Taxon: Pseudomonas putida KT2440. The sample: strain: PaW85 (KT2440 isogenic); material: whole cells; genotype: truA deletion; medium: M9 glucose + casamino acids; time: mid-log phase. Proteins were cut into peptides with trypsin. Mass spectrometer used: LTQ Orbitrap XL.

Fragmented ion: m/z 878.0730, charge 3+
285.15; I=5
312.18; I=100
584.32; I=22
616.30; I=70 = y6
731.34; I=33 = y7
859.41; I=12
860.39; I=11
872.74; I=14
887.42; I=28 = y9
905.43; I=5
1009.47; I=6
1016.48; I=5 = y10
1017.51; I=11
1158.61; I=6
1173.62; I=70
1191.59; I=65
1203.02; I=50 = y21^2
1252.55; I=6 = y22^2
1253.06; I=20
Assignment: KVSDYFRDFIGC(cam)QEGVDGPGETR, 0.90
Mods: carbamidomethylation on C12; Chemical formula: C113H170N32O39S; Calculated mass: 2631.2024 Da; Mass error: -2.0 ppm; Share of listed intensity explained: 36%; Bonds covered: 6 of 22; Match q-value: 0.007; Organism: Pseudomonas putida; Neutral mass: 2631.197 Da; Order not fixed by the main ion series: S3-Q13, G15-V16, G18-R23